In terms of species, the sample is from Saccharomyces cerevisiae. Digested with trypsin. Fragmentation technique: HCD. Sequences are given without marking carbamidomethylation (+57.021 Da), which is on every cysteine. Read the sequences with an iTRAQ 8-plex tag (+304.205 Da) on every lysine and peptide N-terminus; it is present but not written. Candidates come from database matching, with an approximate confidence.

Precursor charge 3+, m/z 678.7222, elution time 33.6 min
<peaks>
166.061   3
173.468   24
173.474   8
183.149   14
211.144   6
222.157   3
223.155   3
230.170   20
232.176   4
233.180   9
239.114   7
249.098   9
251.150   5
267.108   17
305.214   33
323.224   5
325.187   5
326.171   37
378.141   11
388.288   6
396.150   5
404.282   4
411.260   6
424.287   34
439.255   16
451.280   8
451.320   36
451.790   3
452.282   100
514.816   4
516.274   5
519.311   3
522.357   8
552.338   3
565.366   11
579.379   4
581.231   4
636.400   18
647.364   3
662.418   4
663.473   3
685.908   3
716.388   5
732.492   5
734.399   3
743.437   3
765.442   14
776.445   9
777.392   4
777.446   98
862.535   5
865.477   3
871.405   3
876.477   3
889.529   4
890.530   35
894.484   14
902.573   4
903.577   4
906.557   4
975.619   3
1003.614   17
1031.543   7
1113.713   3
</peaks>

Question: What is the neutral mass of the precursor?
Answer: 2033.145 Da, the result of (m/z minus 1.00728) times 3.

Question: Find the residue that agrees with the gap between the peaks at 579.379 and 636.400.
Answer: The separation is 57.021, consistent with glycine (G) at residue mass 57.021.

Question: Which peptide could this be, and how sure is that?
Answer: FPLDLIHEEGQK (0.99)

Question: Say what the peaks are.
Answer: 452.282 = b1, 777.446 = b4, 326.171 = internal PLD, 451.320 = y1, 890.530 = b5, 424.287 = a1, 305.214 = whole tag, 636.400 = y3, 1003.614 = b6, 267.108 = internal HE, 439.255 = internal PLDL, 765.442 = y4, 183.149 = internal PL-CO, 894.484 = y5, 378.141 = internal HEE-H2O, 249.098 = internal HE-H2O, 1031.543 = y6, 239.114 = internal HE-CO, 211.144 = internal PL, 516.274 = y6++, 251.150 = internal IH, 862.535 = a5, 396.150 = internal HEE, 662.418 = b3, 579.379 = y2, 876.477 = y5-H2O, 975.619 = a6, 552.338 = internal PLDLI, 223.155 = internal IH-CO

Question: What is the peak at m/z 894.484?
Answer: The signal at m/z 894.484 corresponds to y5, namely the last 5 residues (EEGQK), charge 1+.

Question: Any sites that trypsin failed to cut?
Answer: It has none.